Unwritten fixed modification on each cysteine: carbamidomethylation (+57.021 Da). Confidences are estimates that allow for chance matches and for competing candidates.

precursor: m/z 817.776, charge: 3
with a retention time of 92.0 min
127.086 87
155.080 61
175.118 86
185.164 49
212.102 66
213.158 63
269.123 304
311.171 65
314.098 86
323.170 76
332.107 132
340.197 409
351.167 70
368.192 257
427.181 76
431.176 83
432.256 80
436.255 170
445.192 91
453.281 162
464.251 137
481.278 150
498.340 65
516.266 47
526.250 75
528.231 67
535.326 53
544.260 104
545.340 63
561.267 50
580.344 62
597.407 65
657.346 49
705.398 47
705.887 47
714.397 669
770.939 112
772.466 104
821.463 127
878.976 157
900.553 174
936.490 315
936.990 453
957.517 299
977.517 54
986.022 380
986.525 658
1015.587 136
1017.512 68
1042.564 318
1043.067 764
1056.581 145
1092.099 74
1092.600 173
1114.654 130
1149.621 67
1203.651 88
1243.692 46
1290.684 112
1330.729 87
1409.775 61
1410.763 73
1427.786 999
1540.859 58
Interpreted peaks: y1+ (175.118) | y4+ (432.256) | y5+ (545.340) | y7+ (772.466) | y8+ (900.553) | y9+ (1015.587) | y10+ (1114.654) | y11+ (1243.692) | y12+ (1330.729) | y13+ (1427.786) | y13++ (714.397) | y14+ (1540.859) | y14++ (770.939) | y15++ (821.463) | y16++ (878.976) | y17++ (936.490) | y18++ (986.022) | y19++ (1042.564) | y20++ (1092.099) | b2+ (155.080) | b3+ (269.123) | b4+ (368.192) | b5+ (481.278) | b6+ (580.344) | y12-NH3++ (657.346) | y13-H2O+ (1409.775) | y13-NH3+ (1410.763) | y13-H2O++ (705.398) | y13-NH3++ (705.887) | y18-NH3++ (977.517) | b4-NH3+ (351.167) | b5-NH3+ (464.251) | a2+ (127.086) | a4+ (340.197) | a5+ (453.281) | internal-VL-CO (185.164) | internal-PN (212.102) | internal-VL (213.158) | internal-PNV (311.171) | internal-DDT-H2O (314.098) | internal-DDT (332.107) | internal-VDDT (431.176) | internal-DDTL (445.192) | internal-PSEVD (528.231) | y17++ isotope (936.990) | y18++ isotope (986.525) | y19++ isotope (1043.067) | y20++ isotope (1092.600)
Top hit: GPNVLVDDTLPSEVDKNLLGTVR (high, 99%)
Mods: none
Explained intensity: 85%
Source protein: Elongation factor 2 family protein (TGME49_286080, S8GGS4)
Organism: Toxoplasma gondii
Precursor neutral mass: 2450.306 Da
Residues the ladder does not order: G1-P2, N17-L18, G20-V22

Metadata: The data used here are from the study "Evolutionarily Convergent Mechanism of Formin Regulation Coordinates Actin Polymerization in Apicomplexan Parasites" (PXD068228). Biological source: Toxoplasma gondii ME49. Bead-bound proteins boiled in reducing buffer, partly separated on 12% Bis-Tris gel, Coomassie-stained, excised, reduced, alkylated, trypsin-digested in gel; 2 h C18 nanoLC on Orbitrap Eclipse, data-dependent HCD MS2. Proteolysis: trypsin. Acquisition was done on Orbitrap Eclipse.